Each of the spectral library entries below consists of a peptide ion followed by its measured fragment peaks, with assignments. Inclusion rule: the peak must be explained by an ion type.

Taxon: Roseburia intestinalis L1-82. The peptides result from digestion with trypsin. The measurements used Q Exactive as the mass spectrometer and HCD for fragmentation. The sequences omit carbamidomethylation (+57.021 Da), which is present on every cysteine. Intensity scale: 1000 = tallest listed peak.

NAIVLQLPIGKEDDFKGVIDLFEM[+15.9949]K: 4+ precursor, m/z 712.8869
211.144;108[internal LP] 213.160;432[internal IV] 214.155;171[internal LQ-CO] 229.118;75[internal ID] 230.149;105[y2-CH4SO+] 242.150;835[internal LQ] 268.165;89[internal PIG] 271.176;85[a3+]
281.161;99[b3-H2O+] 282.145;172[b3-NH3+] 294.148;259[y2+] 299.171;1000[b3+] 326.244;77[internal IVL] 341.218;580[internal VLQ] 355.233;156[internal LQL] 396.261;86[internal PIGK]
398.240;106[b4+] 405.180;92[y3-H2O+] 423.190;115[y3+] 454.303;153[internal IVLQ] 570.259;124[y4+] 683.342;181[y5+] 734.372;127[y6-CH4SO+] 798.370;181[y6+]
911.456;172[y7+] 943.968;76[y16++] 1003.550;171[y9-CH4SO+] 1017.032;206[y18-CH4SO++] 1049.030;327[y18++] 1067.543;271[y9+] 1073.572;76[y19-CH4SO++] 1105.572;94[y19++]
Match confidence: 0.99

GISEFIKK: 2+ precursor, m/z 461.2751
84.081;114[K-NH3 immonium] 86.097;320[L/I immonium] 120.081;69[F immonium] 129.102;224[y1-H2O+] 130.086;50[y1-NH3+] 143.118;1000[a2+] 147.113;77[y1+] 171.113;150[b2+]
189.087;42[internal SE-CO] 217.082;100[internal SE] 242.186;45[internal IK] 257.197;28[y2-H2O+] 258.145;20[b3+] 275.207;117[y2+] 364.150;151[internal SEF] 376.221;39[y6++]
388.291;31[y3+] 477.234;27[internal ISEF] 535.360;62[y4+] 664.403;26[y5+] 751.434;223[y6+]
Match confidence: 0.99

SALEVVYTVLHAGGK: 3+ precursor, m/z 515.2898
110.071;189[H immonium] 129.102;169[y1-H2O+] 131.081;1000[y3++] 136.076;692[Y immonium] 147.113;88[y1+] 157.133;143[internal AL-CO] 159.076;607[b2+] 171.149;374[internal VV-CO]
173.128;125[internal TV-CO] 183.113;102[internal TV-H2O] 185.128;122[internal AL] 199.144;212[internal VV] 201.123;425[internal TV] 209.103;84[internal HA] 215.139;392[internal LE-CO] 229.118;333[internal EV]
235.144;210[internal VY-CO] 243.134;718[internal LE] 261.156;105[y3+] 263.139;96[internal VY] 265.118;84[internal YT] 272.160;213[b3+] 328.186;83[internal EVV] 332.192;246[y4+]
342.202;202[internal LEV] 346.176;127[internal VYT-H2O] 364.186;66[internal VYT] 391.729;68[y8++] 401.202;91[b4+] 464.255;69[y9-H2O++] 469.251;364[y5+] 473.262;139[y9++]
522.794;92[y10++] 582.335;310[y6+] 681.403;238[y7+] 782.451;464[y8+] 945.515;451[y9+] 1044.583;150[y10+]
Match confidence: 0.99

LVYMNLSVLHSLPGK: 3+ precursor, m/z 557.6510
129.102;207[y1-H2O+] 130.086;74[y1-NH3+] 136.076;513[Y immonium] 147.113;117[y1+] 185.165;1000[a2+] 186.124;56[y2-H2O+] 200.139;140[internal NL-CO] 204.134;127[y2+]
213.160;307[b2+] 225.098;45[internal HS] 228.134;74[internal NL] 235.144;70[internal VY-CO] 246.090;115[internal MN] 263.139;44[internal VY] 267.116;295[internal YM-CO] 295.111;146[internal YM]
301.187;509[y3+] 320.171;40[internal LHS-H2O] 338.182;68[internal LHS] 409.154;137[internal YMN] 414.271;53[y4+] 501.304;66[y5+] 582.840;44[y11++] 638.362;114[y6+]
648.359;53[y12++] 751.450;101[y7+] 850.514;66[y8+] 937.546;187[y9+] 1050.631;48[y10+] 1164.673;79[y11+]
Match confidence: 0.99

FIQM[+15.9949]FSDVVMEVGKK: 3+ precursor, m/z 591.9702
129.102;584[y1-H2O+] 130.086;148[y1-NH3+] 147.113;237[y1+] 186.124;353[internal GK] 207.113;411[internal FS-CO] 233.165;1000[a2+] 235.107;119[internal FS] 242.150;100[internal IQ]
261.090;161[internal ME] 261.159;135[b2+] 275.208;119[y2+] 276.101;141[internal QM[+15.9949]] 285.192;102[internal VGK] 332.229;334[y3+] 360.158;116[internal VME] 389.218;129[b3+]
431.297;342[y4+] 536.252;114[b4+] 542.329;90[y5-H2O+] 560.340;295[y5+] 691.380;741[y6+] 748.367;175[y13-H2O++] 748.865;226[y13-NH3++] 790.448;451[y7+]
885.380;157[b7+] 889.517;119[y8+] 1004.543;120[y9+] 1091.576;163[y10+] 1238.643;135[y11+]
Match confidence: 0.99